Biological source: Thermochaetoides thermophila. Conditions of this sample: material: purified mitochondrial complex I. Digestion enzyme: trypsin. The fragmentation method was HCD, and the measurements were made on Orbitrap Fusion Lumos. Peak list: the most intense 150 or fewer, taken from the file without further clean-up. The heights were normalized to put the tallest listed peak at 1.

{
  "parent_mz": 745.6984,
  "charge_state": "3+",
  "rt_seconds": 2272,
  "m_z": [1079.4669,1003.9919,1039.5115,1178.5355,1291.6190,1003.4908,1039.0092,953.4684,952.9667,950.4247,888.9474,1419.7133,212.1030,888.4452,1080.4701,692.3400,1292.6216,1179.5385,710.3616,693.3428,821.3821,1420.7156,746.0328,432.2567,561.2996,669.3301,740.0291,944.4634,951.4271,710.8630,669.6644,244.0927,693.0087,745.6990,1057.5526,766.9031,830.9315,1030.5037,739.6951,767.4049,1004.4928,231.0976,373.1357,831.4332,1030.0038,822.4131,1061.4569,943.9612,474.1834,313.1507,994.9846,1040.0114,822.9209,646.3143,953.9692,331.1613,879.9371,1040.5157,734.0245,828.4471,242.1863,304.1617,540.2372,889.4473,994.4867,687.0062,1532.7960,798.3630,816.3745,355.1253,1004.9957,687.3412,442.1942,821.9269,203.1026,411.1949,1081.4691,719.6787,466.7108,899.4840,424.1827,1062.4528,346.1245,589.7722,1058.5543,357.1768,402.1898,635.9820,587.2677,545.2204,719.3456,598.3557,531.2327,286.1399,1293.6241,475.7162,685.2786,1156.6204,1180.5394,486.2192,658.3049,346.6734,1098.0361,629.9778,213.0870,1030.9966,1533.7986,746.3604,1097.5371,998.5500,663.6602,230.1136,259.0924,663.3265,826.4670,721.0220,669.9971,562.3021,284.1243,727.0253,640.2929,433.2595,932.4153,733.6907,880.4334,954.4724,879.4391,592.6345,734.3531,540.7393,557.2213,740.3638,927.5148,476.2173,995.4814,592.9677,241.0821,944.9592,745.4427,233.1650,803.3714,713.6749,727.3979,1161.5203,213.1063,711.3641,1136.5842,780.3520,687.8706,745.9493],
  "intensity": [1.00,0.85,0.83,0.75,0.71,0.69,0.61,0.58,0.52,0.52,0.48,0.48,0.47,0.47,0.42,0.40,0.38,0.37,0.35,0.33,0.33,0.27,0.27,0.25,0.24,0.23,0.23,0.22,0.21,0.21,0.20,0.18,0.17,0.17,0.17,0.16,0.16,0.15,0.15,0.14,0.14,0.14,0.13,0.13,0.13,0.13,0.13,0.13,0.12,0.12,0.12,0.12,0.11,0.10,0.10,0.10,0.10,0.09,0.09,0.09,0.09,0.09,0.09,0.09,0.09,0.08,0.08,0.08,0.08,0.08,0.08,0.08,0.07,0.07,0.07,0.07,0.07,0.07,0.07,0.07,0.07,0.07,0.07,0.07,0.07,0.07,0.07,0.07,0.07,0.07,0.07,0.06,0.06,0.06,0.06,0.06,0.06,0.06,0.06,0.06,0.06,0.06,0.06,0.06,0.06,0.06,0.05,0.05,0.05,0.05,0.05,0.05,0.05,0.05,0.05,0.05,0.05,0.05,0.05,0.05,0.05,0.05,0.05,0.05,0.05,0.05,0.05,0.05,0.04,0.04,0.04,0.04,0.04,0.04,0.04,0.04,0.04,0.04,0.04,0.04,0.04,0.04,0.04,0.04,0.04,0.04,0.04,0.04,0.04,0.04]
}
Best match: GTATEDQIKLVEEEMEKER
Probability: 99%
PTMs: none | Monoisotopic mass: 2234.0736 Da | Precursor mass error: -0.1 ppm | Bond coverage: 16 of 18 | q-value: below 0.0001 | Neutral mass: 2234.073 Da | Stretches of unproven order: G1-T2, E18-R19
What each peak is: 304.16 (y2) | 432.26 (y3) | 561.30 (y4) | 692.34 (y5) | 346.67 (y5++) | 821.38 (y6) | 411.19 (y6++) | 950.42 (y7) | 475.72 (y7++) | 1079.47 (y8) | 540.24 (y8++) | 1178.54 (y9) | 589.77 (y9++) | 1291.62 (y10) | 646.31 (y10++) | 1419.71 (y11) | 710.36 (y11++) | 1532.80 (y12) | 766.90 (y12++) | 830.93 (y13++) | 888.45 (y14++) | 952.97 (y15++) | 1003.49 (y16++) | 669.33 (y16+++) | 1039.01 (y17++) | 693.01 (y17+++) | 230.11 (b3) | 331.16 (b4) | 816.37 (b8) | 944.46 (b9) | 1057.55 (b10) | 1156.62 (b11) | 803.37 (y6-H2O) | 402.19 (y6-H2O++) | 932.42 (y7-H2O) | 466.71 (y7-H2O++) | 1061.46 (y8-H2O) | 531.23 (y8-H2O++) | 821.93 (y13-H2O++) | 822.41 (y13-NH3++) | 879.44 (y14-H2O++) | 879.94 (y14-NH3++) | 943.96 (y15-H2O++) | 994.49 (y16-H2O++) | 994.98 (y16-NH3++) | 1030.00 (y17-H2O++) | 212.10 (b3-H2O) | 313.15 (b4-H2O) | 442.19 (b5-H2O) | 557.22 (b6-H2O) | 685.28 (b7-H2O) | 798.36 (b8-H2O) | 739.70 (precursor-H2O+++) | 740.03 (precursor-NH3+++) | 745.70 (precursor+++) | 203.10 (int(TE-CO)) | 213.09 (int(TE-H2O)) | 231.10 (int(TE)) | 241.08 (int(EE-H2O)) | 242.19 (int(IK)) | 244.09 (int(DQ)) | 259.09 (int(EE)) | 346.12 (int(TED)) | 355.13 (int(EDQ-H2O)) | 357.18 (int(DQI)) | 373.14 (int(EDQ)) | 474.18 (int(TEDQ)) | 486.22 (int(EDQI)) | 213.11 (b3-H2O isotope) | 433.26 (y3 isotope) | 476.22 (y7++ isotope) | 540.74 (y8++ isotope) | 562.30 (y4 isotope) | 669.66 (y16+++ isotope) | 670.00 (y16+++ 2nd isotope) | 693.34 (y17+++ isotope) | 710.86 (y11++ isotope) | 711.36 (y11++ 2nd isotope) | 740.36 (precursor-NH3+++ isotope) | 746.03 (precursor+++ isotope) | 746.36 (precursor+++ 2nd isotope) | 767.40 (y12++ isotope) | 822.92 (y13-NH3++ isotope) | 831.43 (y13++ isotope) | 880.43 (y14-NH3++ isotope) | 888.95 (y14++ isotope) | 889.45 (y14++ 2nd isotope) | 951.43 (y7 isotope) | 953.47 (y15++ isotope) | 953.97 (y15++ 2nd isotope) | 954.47 (y15++ 3rd isotope) | 995.48 (y16-NH3++ isotope) | 1003.99 (y16++ isotope) | 1004.49 (y16++ 2nd isotope) | 1005.00 (y16++ 3rd isotope) | 1030.50 (y17-H2O++ isotope) | 1031.00 (y17-H2O++ 2nd isotope) | 1039.51 (y17++ isotope) | 1040.01 (y17++ 2nd isotope) | 1040.52 (y17++ 3rd isotope) | 1058.55 (b10 isotope) | 1062.45 (y8-H2O isotope) | 1080.47 (y8 isotope) | 1081.47 (y8 2nd isotope) | 1179.54 (y9 isotope) | 1180.54 (y9 2nd isotope) | 1292.62 (y10 isotope) | 1293.62 (y10 2nd isotope) | 1420.72 (y11 isotope) | 1533.80 (y12 isotope)